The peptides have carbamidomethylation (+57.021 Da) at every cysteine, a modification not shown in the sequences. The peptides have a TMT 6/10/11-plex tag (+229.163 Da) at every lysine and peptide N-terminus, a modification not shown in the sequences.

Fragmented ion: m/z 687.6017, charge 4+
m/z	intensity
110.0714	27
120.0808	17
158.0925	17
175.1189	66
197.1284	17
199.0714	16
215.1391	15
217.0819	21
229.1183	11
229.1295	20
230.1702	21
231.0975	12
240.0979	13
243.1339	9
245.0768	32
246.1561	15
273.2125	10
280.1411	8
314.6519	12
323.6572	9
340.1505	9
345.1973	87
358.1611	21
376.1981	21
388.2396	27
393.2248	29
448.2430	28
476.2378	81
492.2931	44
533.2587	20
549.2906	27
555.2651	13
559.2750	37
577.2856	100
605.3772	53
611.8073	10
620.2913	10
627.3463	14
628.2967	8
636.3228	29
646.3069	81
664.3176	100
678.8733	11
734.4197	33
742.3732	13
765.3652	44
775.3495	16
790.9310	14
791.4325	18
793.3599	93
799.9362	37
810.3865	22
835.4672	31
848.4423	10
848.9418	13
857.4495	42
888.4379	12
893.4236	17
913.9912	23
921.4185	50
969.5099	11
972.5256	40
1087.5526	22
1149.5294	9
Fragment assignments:
ion	m/z
y1	175.12
y2	246.16
y3	393.22
y4	492.29
y5	605.38
y6	734.42
y7	835.47
y8	972.53
y9	1087.55
y11(2+)	678.87
y13(2+)	799.94
y14(2+)	857.45
y15(2+)	913.99
b1	345.20
b2	476.24
b3	577.29
b4	664.32
b5	793.36
b6	921.42
b8	1149.53
b13(2+)	888.44
y1-17	158.09
y2-17	229.13
y3-17	376.20
y13-18(2+)	790.93
y14-18(2+)	848.44
y14-17(2+)	848.94
y16-17(2+)	969.51
b3-18	559.28
b4-18	646.31
b5-18	775.35
a2	448.24
a3	549.29
a4	636.32
a5	765.37
a6	893.42
int(SE-18)	199.07
int(EI-28)	215.14
int(SE)	217.08
int(LD)	229.12
int(TE)	231.10
int(EI)	243.13
int(DE)	245.08
int(LDE-18)	340.15
int(LDE)	358.16
H immonium	110.07
F immonium	120.08
cleaved tag	230.17
y13-18(2+) isotope	791.43
Proposed sequence: DMTSEQLDEILRDHTEIVFAR (confidence 99%)
Molecular formula: C115[13C]4H192N31[15N]O40S
Calculated mass: 2746.3799 Da
Precursor error: -0.8 ppm
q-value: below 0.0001
Protein: Sodium/potassium-transporting ATPase subunit alpha-2 (Atp1a2, Q6PIE5)
Location: 669-689
Precursor neutral mass: 2746.378 Da

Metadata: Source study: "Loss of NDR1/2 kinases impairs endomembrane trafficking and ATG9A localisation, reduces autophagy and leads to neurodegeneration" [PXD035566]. organism=Mus musculus. The study asks how loss of the kinases NDR1 and NDR2 in neurons affects brain proteostasis, endocytosis and autophagy. Hippocampi from five neuron-specific Ndr1/2 double knockout mice and five control littermates at postnatal day 20 were TMT 10-plex labelled and analysed for total proteome and phosphoproteome. Only two runs are deposited: one high-pH fraction of the total proteome acquired with two fragmentation methods. Conditions of this sample: strain: C57BL/6J background; material: hippocampus; time: postnatal day 20; extract: total proteome (phospho-enrichment flow-through), high-pH reversed-phase fraction; tmt mix: 5 control and 5 Ndr1/2 double knockout hippocampi; fraction: high-pH fraction 4. The enzyme used for digestion was trypsin. Instrument: Orbitrap Eclipse; fragmentation: HCD.